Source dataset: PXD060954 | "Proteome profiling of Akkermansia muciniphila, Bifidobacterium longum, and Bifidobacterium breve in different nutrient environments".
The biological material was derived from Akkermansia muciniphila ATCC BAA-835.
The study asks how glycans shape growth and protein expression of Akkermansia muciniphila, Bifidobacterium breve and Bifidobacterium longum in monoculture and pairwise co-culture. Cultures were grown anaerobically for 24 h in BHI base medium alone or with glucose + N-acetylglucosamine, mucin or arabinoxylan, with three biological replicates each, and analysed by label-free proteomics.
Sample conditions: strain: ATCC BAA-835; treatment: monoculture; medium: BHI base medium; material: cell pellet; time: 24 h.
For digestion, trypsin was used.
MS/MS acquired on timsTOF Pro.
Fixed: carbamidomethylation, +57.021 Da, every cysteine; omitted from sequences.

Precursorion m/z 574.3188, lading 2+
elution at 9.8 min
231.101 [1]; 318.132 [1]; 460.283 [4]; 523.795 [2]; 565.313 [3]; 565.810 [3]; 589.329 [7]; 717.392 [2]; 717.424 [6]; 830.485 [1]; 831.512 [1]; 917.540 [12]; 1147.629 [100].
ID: TESLKETIAR
P(correct): 0.99
Competing matches: none
Mods: none; Calculated monoisotopic mass: 1146.6245 Da; Share of listed intensity explained: 96%; Cleavages seen: 6 of 9; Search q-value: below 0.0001; Protein match: 2,3-bisphosphoglycerate-dependent phosphoglycerate mutase (gpmA, B2UQ72); Location: 149-158; Stretches of unproven order: T7-R10
Ion assignments: y4 (460.283); y5 (589.329); y6 (717.424); y8 (917.540); y9^2 (523.795); b3 (318.132); p-18^2 (565.313); p-17^2 (565.810); p (1147.629)